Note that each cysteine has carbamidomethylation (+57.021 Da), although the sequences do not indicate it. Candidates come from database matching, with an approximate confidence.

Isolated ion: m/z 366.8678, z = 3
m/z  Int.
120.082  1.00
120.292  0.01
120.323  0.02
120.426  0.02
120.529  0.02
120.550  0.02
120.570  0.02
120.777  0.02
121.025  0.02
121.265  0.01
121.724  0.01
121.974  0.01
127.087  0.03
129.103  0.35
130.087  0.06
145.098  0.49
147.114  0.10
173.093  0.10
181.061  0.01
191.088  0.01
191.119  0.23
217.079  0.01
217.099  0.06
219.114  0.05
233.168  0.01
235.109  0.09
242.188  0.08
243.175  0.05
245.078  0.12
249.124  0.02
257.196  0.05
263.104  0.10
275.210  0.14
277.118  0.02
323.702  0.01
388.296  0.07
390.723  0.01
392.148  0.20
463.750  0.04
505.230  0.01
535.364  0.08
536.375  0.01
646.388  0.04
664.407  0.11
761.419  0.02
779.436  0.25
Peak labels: 120.082 (immonium F) | 129.103 (y1-H2O) | 130.087 (y1-NH3) | 145.098 (a2) | 147.114 (y1) | 173.093 (b2) | 191.119 (internal AF-CO) | 219.114 (internal AF) | 235.109 (internal FD-CO) | 242.188 (internal LK) | 245.078 (internal DE) | 249.124 (internal EF-CO) | 263.104 (internal FD) | 275.210 (y2) | 277.118 (internal EF) | 323.702 (y5-H2O^2+) | 388.296 (y3) | 392.148 (internal FDE) | 505.230 (internal DEFL) | 535.364 (y4) | 664.407 (y5) | 761.419 (y6-H2O) | 779.436 (y6)
Ranked matches: {"TAFDEFLKK": "99%"}
Mods: none; Chemical formula: C52H79N11O15; Calculated mass: 1097.5757 Da; Share of listed intensity explained: 88%; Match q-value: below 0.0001; Measured neutral mass: 1097.582 Da; Residues the ladder does not order: T1-A2

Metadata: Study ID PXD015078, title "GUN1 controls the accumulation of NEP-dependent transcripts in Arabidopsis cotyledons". The material is from Arabidopsis thaliana. Recorded for this sample: strain: Col-0; genotype: wild type; material: seedlings (cotyledons); treatment: lincomycin; time: 6 days after sowing; extract: soluble protein fraction. Digestion protease: trypsin. What were the spectra measured on? Q Exactive.